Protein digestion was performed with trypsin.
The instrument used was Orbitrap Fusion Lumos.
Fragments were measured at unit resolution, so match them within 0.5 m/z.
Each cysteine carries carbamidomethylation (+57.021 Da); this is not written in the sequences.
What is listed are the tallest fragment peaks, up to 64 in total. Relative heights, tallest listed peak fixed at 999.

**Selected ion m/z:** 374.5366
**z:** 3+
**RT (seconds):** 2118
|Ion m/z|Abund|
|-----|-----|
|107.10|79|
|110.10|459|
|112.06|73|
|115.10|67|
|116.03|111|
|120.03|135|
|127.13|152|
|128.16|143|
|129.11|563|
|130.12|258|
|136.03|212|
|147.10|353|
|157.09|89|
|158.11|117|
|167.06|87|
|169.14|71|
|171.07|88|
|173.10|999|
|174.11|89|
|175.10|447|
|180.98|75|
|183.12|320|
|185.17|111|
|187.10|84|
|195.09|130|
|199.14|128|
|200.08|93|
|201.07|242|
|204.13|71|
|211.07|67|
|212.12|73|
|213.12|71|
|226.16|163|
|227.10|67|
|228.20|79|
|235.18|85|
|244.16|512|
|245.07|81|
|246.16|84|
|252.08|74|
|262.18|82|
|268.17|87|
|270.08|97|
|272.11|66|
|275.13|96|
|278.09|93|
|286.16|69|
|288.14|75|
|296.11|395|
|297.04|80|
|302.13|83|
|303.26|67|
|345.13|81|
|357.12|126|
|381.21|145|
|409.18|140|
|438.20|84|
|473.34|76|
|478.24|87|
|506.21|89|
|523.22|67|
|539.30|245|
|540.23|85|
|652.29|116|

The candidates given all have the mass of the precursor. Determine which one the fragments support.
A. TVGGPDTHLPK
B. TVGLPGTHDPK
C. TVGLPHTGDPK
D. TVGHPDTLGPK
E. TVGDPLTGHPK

Choice E, TVGDPLTGHPK.

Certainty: secure, 99%
Peaks accounted for:
110.10 → imm H
129.11 → y1-H2O
147.10 → y1
173.10 → a2
183.12 → b2-H2O
201.07 → b2
226.16 → y2-H2O
244.16 → y2
270.08 → y5++
345.13 → a4
381.21 → y3
438.20 → y4
539.30 → y5
540.23 → y5 13C
652.29 → y6